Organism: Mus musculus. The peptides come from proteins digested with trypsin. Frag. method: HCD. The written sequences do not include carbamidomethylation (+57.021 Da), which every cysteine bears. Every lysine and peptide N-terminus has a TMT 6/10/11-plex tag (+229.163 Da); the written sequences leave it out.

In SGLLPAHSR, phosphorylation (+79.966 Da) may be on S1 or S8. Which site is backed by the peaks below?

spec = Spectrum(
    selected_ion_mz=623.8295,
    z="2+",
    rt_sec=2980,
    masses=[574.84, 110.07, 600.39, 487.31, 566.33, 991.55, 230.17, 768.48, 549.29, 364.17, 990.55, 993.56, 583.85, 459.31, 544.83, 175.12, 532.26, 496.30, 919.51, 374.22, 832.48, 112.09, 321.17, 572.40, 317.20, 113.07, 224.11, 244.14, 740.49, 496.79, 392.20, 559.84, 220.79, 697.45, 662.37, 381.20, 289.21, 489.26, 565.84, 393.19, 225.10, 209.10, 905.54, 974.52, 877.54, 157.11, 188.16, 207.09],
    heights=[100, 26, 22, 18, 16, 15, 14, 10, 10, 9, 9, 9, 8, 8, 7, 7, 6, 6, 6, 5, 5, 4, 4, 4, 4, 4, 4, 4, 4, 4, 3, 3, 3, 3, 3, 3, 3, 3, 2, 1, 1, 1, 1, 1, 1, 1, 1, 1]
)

Ion(s) b3 at 487.31, b4 at 600.39 and b6 at 768.48: match for S8, no match for S1. Modification site S8, peptide SGLLPAHS[Phospho]R.

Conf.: 0.99
Ions assigned: 175.12 = y1 | 317.20 = b1 | 374.22 = b2 | 487.31 = b3 | 600.39 = b4 | 697.45 = b5 | 768.48 = b6 | 905.54 = b7 | 157.11 = y1-H2O | 244.14 = y2-H3PO4 | 381.20 = y3-H3PO4 | 549.29 = y5-H3PO4 | 662.37 = y6-H3PO4 | 832.48 = y8-H3PO4 | 289.21 = a1 | 459.31 = a3 | 572.40 = a4 | 740.49 = a6 | 877.54 = a7 | 574.84 = parent-H3PO4++ | 209.10 = int. AH | 110.07 = Imm-H | 112.09 = Imm-R-NH3 | 230.17 = tag ion